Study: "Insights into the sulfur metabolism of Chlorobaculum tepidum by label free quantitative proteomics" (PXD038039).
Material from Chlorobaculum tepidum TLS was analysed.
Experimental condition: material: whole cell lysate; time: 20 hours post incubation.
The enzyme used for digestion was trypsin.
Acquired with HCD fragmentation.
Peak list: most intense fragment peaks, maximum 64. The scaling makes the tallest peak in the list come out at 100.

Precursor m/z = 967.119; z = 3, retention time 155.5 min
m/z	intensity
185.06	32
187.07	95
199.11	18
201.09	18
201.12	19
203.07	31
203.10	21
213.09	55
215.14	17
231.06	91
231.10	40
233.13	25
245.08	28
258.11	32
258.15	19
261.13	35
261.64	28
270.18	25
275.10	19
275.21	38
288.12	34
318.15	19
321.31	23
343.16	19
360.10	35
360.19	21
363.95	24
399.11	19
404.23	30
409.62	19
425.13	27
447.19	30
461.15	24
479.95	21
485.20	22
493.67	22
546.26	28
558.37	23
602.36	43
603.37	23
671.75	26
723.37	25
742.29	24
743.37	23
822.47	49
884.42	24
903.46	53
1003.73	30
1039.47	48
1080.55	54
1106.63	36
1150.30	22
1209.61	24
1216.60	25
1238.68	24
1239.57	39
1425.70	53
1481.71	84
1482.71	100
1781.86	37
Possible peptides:
1. DDETEGLVM[+15.9949]IGEIGGSAEEEAAEYIKK (90%)
From protein: Succinate--CoA ligase [ADP-forming] subunit alpha (sucD, Q8KFQ3)
Protein's organism: Chlorobaculum tepidum
Measured neutral mass: 2898.335 Da
Fragment ions: 203.07 a2; 231.06 b2; 270.18 internal-GLV; 275.21 y2; 288.12 internal-TEG; 318.15 internal-M[+15.9949]IG; 360.10 b3; 360.19 internal-LVM[+15.9949]; 447.19 internal-M[+15.9949]IGE; 461.15 b4; 742.29 b7-H2O; 822.47 y7; 1080.55 y9; 1481.71 y14; 1482.71 y14 iso1